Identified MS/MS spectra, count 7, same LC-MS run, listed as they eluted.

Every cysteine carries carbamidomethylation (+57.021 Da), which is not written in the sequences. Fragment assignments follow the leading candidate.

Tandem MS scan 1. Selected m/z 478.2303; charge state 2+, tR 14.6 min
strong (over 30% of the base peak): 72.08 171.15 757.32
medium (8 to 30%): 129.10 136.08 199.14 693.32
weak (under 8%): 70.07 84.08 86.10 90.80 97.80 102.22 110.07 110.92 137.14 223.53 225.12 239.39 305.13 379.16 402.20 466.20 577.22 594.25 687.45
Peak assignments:
466.20 y4
594.25 y5 +Q
757.32 y6 +Y
379.16 y6^2+
199.14 b2 +VV
129.10 y1-H2O
402.20 y4-CH4SO
577.22 y5-NH3
693.32 y6-CH4SO
171.15 a2
72.08 imm(V)
84.08 imm(K-NH3)
136.08 imm(Y)
Best match: VVYQM(ox)GDK
ID confidence: highly likely, 90%
Alternative assignments: none in contention
Modifications: oxidation on M5; Species: Psylliodes chrysocephalus; Stretches of unproven order: M5-K8

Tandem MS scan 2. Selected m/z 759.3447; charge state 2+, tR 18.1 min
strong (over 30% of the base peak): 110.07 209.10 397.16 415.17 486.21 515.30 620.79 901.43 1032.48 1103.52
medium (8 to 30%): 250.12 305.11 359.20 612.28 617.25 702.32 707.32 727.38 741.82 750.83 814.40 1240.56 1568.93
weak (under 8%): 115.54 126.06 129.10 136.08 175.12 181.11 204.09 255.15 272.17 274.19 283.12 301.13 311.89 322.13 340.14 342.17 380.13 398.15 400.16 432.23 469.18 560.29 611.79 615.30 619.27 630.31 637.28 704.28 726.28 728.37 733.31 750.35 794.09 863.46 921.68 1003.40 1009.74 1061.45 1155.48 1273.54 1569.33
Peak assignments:
175.12 y1 +R
272.17 y2 +P
359.20 y3 +S
515.30 y5 +GV
630.31 y6 +D
727.38 y7 +P
814.40 y8 +S
901.43 y9 +S
1032.48 y10 +M
1103.52 y11 +A
1240.56 y12 +H
620.79 y12^2+
702.32 y13^2+ +Y
415.17 b3 +NYH
486.21 b4 +A
617.25 b5 +M
704.28 b6 +S
1003.40 b9 +SPD
255.15 y2-NH3
342.17 y3-NH3
611.79 y12-H2O^2+
612.28 y12-NH3^2+
397.16 b3-H2O
398.15 b3-NH3
469.18 b4-NH3
250.12 a2
750.35 precursor-H2O^2+
750.83 precursor-NH3^2+
181.11 int. HA-CO
209.10 int. HA
301.13 int. YH
340.14 int. HAM
110.07 imm(H)
136.08 imm(Y)
Best match: NYHAMSSPDGVSPR
ID confidence: almost certain, 99%
Alternative assignments: none in contention
Modifications: none; Species: Psylliodes chrysocephalus; Stretches of unproven order: G10-V11

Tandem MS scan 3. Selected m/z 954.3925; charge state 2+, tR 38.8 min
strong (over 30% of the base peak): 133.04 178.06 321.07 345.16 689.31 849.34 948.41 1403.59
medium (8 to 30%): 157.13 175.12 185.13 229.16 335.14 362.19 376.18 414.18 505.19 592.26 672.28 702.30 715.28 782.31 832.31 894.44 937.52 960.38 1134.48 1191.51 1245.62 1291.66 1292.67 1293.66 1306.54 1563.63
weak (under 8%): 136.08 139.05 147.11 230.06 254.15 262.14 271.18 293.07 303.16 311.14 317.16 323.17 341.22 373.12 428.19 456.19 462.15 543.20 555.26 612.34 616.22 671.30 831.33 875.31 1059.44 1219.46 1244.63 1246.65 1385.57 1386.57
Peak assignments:
147.11 y1 +K
262.14 y2 +D
376.18 y3 +N
592.26 y5 +SE
689.31 y6 +P
849.34 y7 +C
948.41 y8 +V
1191.51 y10 +GW
1306.54 y11 +D
1403.59 y12 +P
702.30 y12^2+
1563.63 y13 +C
782.31 y13^2+
185.13 b2 +AL
345.16 b3 +C
505.19 b4 +C
960.38 b8
1059.44 b9 +V
1219.46 b10 +C
671.30 y6-H2O
672.28 y6-NH3
831.33 y7-H2O
832.31 y7-NH3
1386.57 y12-NH3
157.13 a2
317.16 a3
293.07 int. CC-CO
321.07 int. CC
373.12 int. CPD
456.19 int. PDGW
543.20 int. PSEND
555.26 int. PDGWV
715.28 int. PDGWVC
133.04 imm(C(cam))
Best match: ALCCPDGWVCPSENDK
ID confidence: almost certain, 99%
Alternative assignments: none in contention
Modifications: only the fixed ones; Species: Psylliodes chrysocephalus; Stretches of unproven order: A1-L2, G7-W8, S12-E13

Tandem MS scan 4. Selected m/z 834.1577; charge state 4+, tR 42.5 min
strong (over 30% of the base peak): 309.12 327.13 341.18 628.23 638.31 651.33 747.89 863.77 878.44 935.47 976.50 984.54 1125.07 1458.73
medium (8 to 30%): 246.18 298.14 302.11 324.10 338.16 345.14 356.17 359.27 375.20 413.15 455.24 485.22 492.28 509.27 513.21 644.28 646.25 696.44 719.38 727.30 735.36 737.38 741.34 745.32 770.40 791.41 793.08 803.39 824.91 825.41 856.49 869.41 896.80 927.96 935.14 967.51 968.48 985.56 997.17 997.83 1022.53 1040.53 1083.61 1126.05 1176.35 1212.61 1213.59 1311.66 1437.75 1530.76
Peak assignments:
246.18 y2 +VK
359.27 y3 +L
696.44 y6 +SHL
984.54 y8 +QC
1083.61 y9 +V
1437.75 y12 +PEQ
719.38 y12^2+
747.89 y13^2+ +G
791.41 y14^2+ +S
878.44 y16^2+ +SS
927.96 y17^2+ +V
976.50 y18^2+ +P
651.33 y18^3+
1125.07 y21^2+ +PAE
793.08 y22^3+ +K
863.77 y24^3+ +PD
896.80 y25^3+ +V
935.14 y26^3+ +D
997.17 y27^3+ +W
345.14 b3 +ESQ
646.25 b5 +WD
745.32 b6 +V
967.51 y8-NH3
327.13 b3-H2O
513.21 b4-H2O
628.23 b5-H2O
727.30 b6-H2O
302.11 int. WD
341.18 int. PDK
509.27 int. PDKPA
638.31 int. PDKPAE
935.47 y26^3+ 13C
Best match: ESQWDVPDKPAEPVSSSGPEQVQCSHLLVK
ID confidence: almost certain, 99%
Alternative assignments: none in contention
Modifications: only the fixed ones; Species: Psylliodes chrysocephalus; Stretches of unproven order: E1-Q3, P7-D8, P10-E12, P19-Q21, Q23-C24, S25-L27, V29-K30

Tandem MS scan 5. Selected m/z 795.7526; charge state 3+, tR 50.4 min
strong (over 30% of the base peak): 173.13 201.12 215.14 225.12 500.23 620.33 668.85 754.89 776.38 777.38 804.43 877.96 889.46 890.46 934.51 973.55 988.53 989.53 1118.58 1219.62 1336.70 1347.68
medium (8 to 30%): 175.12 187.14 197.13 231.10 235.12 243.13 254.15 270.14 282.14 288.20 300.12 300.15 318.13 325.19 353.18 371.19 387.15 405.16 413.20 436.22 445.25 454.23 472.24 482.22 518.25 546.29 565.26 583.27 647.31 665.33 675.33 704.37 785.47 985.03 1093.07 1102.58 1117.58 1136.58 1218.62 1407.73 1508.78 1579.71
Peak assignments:
175.12 y1 +R
445.25 y4 +GVN
973.55 y10
1102.58 y11 +E
620.33 y12^2+ +H
1336.70 y13 +P
668.85 y13^2+
1407.73 y14 +A
704.37 y14^2+
1508.78 y15 +T
754.89 y15^2+
804.43 y16^2+ +V
877.96 y17^2+ +F
934.51 y18^2+ +I
985.03 y19^2+ +T
1093.07 y21^2+ +SE
1136.58 y22^2+ +S
201.12 b2 +IS
518.25 b5 +SET
270.14 b3-H2O
500.23 b5-H2O
173.13 a2
300.12 int. SET-H2O
318.13 int. SET
405.16 int. SSET
Best match: ISSETIFVTAPHESTGGIIGVNR
ID confidence: almost certain, 99%
Alternative assignments: none in contention
Modifications: none; Species: Psylliodes chrysocephalus; Stretches of unproven order: S3-E4, S14-I19, G20-N22

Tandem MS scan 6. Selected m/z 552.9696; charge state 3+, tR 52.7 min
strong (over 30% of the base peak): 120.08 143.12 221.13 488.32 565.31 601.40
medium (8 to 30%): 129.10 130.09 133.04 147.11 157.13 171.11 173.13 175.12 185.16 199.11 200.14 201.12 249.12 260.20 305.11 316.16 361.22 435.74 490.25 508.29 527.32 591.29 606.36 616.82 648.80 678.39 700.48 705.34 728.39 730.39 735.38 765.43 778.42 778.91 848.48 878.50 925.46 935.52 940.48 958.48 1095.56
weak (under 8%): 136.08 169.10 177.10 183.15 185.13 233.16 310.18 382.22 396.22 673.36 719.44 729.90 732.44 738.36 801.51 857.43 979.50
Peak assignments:
175.12 y1 +R
361.22 y3 +SV
508.29 y4 +F
565.31 y5 +G
678.39 y6 +L
765.43 y7 +S
925.46 y8 +C
1095.56 y10 +GL
616.82 y11^2+ +H
673.36 y12^2+ +L
729.90 y13^2+ +I
778.42 y14^2+ +P
199.11 b2 +TP
310.18 b6^2+
732.44 b7 +L
979.50 b9 +CS
490.25 b9^2+
171.11 a2
120.08 imm(F)
133.04 imm(C(cam))
730.39 y13^2+ 13C
Best match: TPILHGLCSLGFSVR
ID confidence: almost certain, 99%
Alternative assignments: none in contention
Modifications: only the fixed ones; Species: Psylliodes chrysocephalus; Stretches of unproven order: S13-V14
Likely also present: KGELVSNETVLSILR/3 at m/z 553.32, with y4 488.32, b5 527.32, y5 601.40, y6 700.48, b8 857.43

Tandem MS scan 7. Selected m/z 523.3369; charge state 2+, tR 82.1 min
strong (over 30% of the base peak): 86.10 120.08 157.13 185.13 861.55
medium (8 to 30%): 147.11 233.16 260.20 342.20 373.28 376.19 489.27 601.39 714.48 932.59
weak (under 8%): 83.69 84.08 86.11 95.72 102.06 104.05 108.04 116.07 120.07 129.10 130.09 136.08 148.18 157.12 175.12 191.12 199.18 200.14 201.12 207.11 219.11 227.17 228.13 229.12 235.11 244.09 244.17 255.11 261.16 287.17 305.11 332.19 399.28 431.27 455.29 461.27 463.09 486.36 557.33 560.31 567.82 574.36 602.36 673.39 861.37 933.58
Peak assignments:
147.11 y1 +K
260.20 y2 +L
373.28 y3 +L
486.36 y4 +L
601.39 y5 +D
714.48 y6 +L
861.55 y7 +F
431.27 y7^2+
932.59 y8 +A
185.13 b2 +LA
332.19 b3 +F
560.31 b5 +LD
673.39 b6 +L
129.10 y1-H2O
130.09 y1-NH3
157.13 a2
191.12 int. AF-CO
199.18 int. LL-CO
201.12 int. LD-CO
219.11 int. AF
227.17 int. LL
229.12 int. LD
233.16 int. FL-CO
261.16 int. FL
342.20 int. LDL
376.19 int. FLD
455.29 int. LDLL
489.27 int. FLDL
84.08 imm(K-NH3)
86.10 imm(L/I)
120.08 imm(F)
Best match: LAFLDLLLK
ID confidence: almost certain, 99%
Alternative assignments: none in contention
Modifications: none; Stretches of unproven order: none

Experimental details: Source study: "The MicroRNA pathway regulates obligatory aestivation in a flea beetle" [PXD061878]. The sample under study is from Psylliodes chrysocephalus. Conditions of this sample: material: whole body, adult females (pool of 4). Digestion: trypsin. Fragmentation was carried out by HCD, with Q Exactive as the instrument.